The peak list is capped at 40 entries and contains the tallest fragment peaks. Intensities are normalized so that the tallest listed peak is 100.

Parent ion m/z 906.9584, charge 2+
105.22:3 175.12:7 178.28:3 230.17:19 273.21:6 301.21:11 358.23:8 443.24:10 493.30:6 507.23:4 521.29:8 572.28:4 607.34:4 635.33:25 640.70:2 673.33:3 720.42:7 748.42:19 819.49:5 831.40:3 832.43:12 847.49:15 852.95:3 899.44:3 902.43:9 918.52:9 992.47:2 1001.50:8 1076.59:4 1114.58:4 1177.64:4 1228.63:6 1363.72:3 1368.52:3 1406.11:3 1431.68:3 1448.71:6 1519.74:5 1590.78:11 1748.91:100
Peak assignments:
* 175.12 = y1
* 507.23 = y4
* 301.21 = b1
* 358.23 = b2
* 521.29 = b3
* 635.33 = b4
* 748.42 = b5
* 847.49 = b6
* 918.52 = b7
* 1076.59 = b9
* 1177.64 = b10
* 443.24 = y4-CH4SO
* 572.28 = y5-CH4SO
* 673.33 = y6-CH4SO
* 831.40 = y8-CH4SO
* 902.43 = y9-CH4SO
* 1001.50 = y10-CH4SO
* 1114.58 = y11-CH4SO
* 1228.63 = y12-CH4SO
* 1448.71 = y14-CH4SO
* 273.21 = a1
* 493.30 = a3
* 607.34 = a4
* 720.42 = a5
* 819.49 = a6
* 230.17 = whole tag
Suggested sequence: [TMT6plex]-AGYNLVASATEGQM[Oxidation]R (0.99)
PTMs: a TMT 6/10/11-plex tag on the N-terminus and oxidation on M14
Elemental formula: C73[13C]4H126N21[15N]O26S
Precursor mass error: -0.9 ppm
Explained intensity: 58%
Bonds covered: 11 of 14
Precursor neutral mass: 1811.902 Da

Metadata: The proteins were cleaved with trypsin. Acquisition was done on Orbitrap Fusion Lumos.